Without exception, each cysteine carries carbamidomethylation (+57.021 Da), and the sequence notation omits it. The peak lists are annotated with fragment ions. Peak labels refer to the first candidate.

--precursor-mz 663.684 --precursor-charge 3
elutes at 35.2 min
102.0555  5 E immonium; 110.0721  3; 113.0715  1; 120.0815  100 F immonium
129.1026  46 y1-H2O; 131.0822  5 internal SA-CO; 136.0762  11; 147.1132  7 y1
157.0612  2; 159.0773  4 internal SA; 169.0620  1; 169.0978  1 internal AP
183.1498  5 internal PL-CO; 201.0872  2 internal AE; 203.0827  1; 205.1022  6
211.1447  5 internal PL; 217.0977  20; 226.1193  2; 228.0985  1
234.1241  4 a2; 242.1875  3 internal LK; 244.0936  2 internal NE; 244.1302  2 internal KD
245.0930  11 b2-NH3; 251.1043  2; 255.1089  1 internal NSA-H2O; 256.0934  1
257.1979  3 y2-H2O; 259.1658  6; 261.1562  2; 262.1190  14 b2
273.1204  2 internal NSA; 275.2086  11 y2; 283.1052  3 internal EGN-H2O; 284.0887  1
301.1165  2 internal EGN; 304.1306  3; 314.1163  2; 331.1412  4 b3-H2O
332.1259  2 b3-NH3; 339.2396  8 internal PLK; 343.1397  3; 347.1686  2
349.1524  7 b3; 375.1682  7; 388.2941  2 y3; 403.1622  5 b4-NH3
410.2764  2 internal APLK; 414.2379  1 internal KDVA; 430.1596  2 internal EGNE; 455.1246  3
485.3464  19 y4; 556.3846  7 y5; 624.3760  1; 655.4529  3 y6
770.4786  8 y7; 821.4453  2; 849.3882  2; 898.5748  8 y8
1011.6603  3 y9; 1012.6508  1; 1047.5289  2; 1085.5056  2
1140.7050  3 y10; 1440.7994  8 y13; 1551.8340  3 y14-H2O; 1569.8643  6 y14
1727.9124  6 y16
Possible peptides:
#1 FNSAEGNEELKDVAPLKK: 99%
Modified residues: none; Molecular formula: C87H141N23O30; Matched intensity: 79%; Bond coverage: 14 of 17; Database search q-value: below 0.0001; Precursor neutral mass: 1988.030 Da; Stretches of unproven order: F1-N2, G6-E8

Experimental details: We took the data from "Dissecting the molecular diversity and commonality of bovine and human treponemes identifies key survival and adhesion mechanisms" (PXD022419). Sample conditions: material: cell pellet. Peptides were generated by digestion with trypsin. Analysis was carried out on Q Exactive.